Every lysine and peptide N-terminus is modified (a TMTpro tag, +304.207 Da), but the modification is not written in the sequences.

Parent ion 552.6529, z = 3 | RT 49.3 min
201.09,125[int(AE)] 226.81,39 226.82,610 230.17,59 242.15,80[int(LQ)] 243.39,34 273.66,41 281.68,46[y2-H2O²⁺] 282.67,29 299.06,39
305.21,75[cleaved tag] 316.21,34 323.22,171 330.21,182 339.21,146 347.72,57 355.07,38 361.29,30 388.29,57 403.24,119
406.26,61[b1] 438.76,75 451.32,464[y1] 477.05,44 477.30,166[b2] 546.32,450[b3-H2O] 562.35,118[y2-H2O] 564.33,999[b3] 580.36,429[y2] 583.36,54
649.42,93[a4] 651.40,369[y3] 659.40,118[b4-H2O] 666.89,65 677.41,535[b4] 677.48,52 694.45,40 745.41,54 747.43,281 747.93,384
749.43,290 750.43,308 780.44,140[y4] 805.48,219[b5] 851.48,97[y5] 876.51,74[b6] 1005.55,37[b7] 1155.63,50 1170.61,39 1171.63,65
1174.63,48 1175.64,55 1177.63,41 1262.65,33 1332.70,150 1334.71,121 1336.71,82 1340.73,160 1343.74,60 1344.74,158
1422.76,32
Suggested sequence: TASLQAEAEK
Confidence in the match: 99%
Elemental formula: C59[13C]14H124N14[15N]4O24; Mass error: -1.1 ppm; Explained intensity: 51%; Bonds covered: 9 of 9; Protein: FHA domain-containing protein (Bd0474, Q6MQJ2); Location: 567-576; Order taken from the database: none

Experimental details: Source organism: Bdellovibrio bacteriovorus HD100. Conditions of this sample: strain: HD100 and K-12 MG1655; material: cell pellet; genotype: wild type; medium: Ca/HEPES buffer. The digesting enzyme was trypsin. Data were collected on Orbitrap Fusion Lumos.